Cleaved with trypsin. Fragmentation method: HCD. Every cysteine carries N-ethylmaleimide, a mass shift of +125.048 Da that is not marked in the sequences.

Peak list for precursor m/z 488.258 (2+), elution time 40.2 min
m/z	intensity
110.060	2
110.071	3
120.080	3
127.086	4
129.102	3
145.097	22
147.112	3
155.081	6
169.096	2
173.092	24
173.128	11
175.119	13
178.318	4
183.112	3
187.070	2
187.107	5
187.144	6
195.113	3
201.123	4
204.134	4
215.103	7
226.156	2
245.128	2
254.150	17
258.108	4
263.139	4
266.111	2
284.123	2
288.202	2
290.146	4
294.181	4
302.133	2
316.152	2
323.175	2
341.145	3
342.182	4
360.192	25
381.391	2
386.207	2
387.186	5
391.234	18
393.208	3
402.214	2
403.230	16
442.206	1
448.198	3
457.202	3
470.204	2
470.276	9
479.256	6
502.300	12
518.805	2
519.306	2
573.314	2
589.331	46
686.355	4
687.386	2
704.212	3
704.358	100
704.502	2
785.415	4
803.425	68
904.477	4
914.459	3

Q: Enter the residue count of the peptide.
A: The peptide has 9 residues.

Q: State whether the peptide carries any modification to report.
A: Nope.

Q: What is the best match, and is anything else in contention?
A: ATVDSVLDR (secure, 99%)

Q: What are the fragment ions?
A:
- a2, 145.097
- b2-H2O, 155.081
- int SV-H2O, 169.096
- b2, 173.092
- int TV-CO, 173.128
- y1, 175.119
- int TV-H2O, 183.112
- int SV, 187.107
- int TV, 201.123
- int VD, 215.103
- b3-H2O, 254.150
- int VDS-H2O, 284.123
- y2, 290.146
- int VDS, 302.133
- int TVD, 316.152
- y3-NH3, 386.207
- b4, 387.186
- y7-H2O 2+, 393.208
- y7 2+, 402.214
- y3, 403.230
- precursor-H2O 2+, 479.256
- y4, 502.300
- y5, 589.331
- y6, 704.358
- y7-H2O, 785.415
- y7, 803.425
- y8, 904.477

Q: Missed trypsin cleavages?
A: No missed sites.

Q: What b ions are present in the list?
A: b2 and b4.

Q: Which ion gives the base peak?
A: The peak at m/z 704.358 is y6: the last 6 residues (DSVLDR), charge 1+.

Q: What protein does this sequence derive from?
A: RHTO0S14e03532g1_1 (RHTO0S_14e03532g, A0A061BBV2, Rhodotorula toruloides), residues 1067 to 1075 (shared; other genes: 2).